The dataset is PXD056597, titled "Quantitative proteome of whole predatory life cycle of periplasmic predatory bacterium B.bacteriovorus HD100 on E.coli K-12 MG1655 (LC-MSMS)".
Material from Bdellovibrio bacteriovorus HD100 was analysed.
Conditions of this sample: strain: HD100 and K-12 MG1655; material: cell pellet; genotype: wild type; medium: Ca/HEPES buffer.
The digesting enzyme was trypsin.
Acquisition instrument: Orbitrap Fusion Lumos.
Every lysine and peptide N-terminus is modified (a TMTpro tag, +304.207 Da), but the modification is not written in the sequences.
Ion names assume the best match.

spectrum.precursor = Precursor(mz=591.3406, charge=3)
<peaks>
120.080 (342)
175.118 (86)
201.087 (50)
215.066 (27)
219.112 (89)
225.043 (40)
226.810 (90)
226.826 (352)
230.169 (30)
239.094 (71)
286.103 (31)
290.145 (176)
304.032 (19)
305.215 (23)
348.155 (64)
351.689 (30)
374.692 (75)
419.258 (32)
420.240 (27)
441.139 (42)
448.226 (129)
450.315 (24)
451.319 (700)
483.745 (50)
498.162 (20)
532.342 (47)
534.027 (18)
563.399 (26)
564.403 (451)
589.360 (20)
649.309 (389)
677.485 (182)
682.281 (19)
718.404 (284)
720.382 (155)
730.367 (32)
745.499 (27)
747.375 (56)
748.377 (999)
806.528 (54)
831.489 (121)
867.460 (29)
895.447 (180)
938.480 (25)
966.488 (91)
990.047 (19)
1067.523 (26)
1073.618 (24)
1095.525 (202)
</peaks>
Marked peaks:
y1	451.319
y2	564.403
y3	677.485
y4	806.528
b1	420.240
b4	649.309
b5	748.377
b6	895.447
b7	966.488
b8	1095.525
b5-18	730.367
a5	720.382
a8	1067.523
internal AE	201.087
internal FA	219.112
internal FAE	348.155
imm. F	120.080
tag ion	305.215
Peptide call: DGDGVFAELLK - 99%
Modifications: only the fixed ones; Chemical formula: C68[13C]14H132N14[15N]4O24; Precursor error: -0.7 ppm; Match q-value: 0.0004; Source protein: Putative Purine nucleoside phosphorylase (Bd0140, Q6MRE7); Precursor neutral mass: 1771.000 Da; Residues whose order the peaks leave open: G2-G4